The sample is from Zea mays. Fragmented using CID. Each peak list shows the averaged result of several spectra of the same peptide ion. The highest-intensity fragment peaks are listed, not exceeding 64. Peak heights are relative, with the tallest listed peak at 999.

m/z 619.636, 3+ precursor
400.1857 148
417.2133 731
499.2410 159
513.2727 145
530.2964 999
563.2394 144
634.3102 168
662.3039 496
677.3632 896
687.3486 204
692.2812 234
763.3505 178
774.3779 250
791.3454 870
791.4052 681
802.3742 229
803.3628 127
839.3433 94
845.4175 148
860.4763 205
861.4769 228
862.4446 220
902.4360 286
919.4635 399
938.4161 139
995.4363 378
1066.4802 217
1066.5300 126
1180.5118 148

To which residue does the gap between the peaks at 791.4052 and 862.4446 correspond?
The gap is 71.0394, which matches alanine (A), residue mass 71.0371.

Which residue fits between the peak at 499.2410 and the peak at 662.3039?
The residue mass of tyrosine (Y) is 163.0633, which matches the gap of 163.0629.

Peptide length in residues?
The peptide has 16 residues.

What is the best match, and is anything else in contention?
VPTSNYEFGANFINQR, near certain, 99%

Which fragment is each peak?
417.2133 (y3); 530.2964 (y4); 677.3632 (y5); 791.4052 (y6); 862.4446 (y7); 919.4635 (y8); 1066.5300 (y9); 499.2410 (b5); 662.3039 (b6); 791.3454 (b7); 938.4161 (b8); 995.4363 (b9); 1066.4802 (b10); 1180.5118 (b11); 400.1857 (y3-NH3); 513.2727 (y4-NH3); 774.3779 (y6-NH3); 845.4175 (y7-NH3); 902.4360 (y8-NH3); 634.3102 (a6); 763.3505 (a7); 563.2394 (internal-PTSNY); 692.2812 (internal-PTSNYE)

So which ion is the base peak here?
m/z 530.2964 is identified as y4, representing the last 4 residues (INQR), charge 1+.

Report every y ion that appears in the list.
y3, y4, y5, y6, y7, y8 and y9.

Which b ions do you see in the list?
b5, b6, b7, b8, b9, b10 and b11.